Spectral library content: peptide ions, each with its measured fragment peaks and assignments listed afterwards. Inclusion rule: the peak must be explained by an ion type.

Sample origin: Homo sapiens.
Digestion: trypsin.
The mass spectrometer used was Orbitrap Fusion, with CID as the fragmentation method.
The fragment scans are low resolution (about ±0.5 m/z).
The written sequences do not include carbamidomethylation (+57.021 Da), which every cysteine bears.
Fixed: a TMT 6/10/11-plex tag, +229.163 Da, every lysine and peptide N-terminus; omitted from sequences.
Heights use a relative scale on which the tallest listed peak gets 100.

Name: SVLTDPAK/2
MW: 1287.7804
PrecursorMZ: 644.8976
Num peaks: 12
317.3 4 b1
376.3 12 y1
388.3 3 a2
416.4 8 b2
529.4 8 b3
544.4 91 y3
545.4 14 y3 isotope
636.2 16 precursor-18^2+
745.5 100 b5
760.4 6 y5
873.4 7 y6
913.6 3 b7
Estimated probability: 99%

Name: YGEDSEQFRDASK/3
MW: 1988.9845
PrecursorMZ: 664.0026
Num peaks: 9
534.3 47 y3
541.1 79 y7^2+
579.3 22 b3
632.2 23 y4-17
658.3 34 precursor-18^3+
694.2 100 b4
695.3 41 b4 isotope
706.5 22 y10^2+
729.0 45 b10^2+
Estimated probability: 99%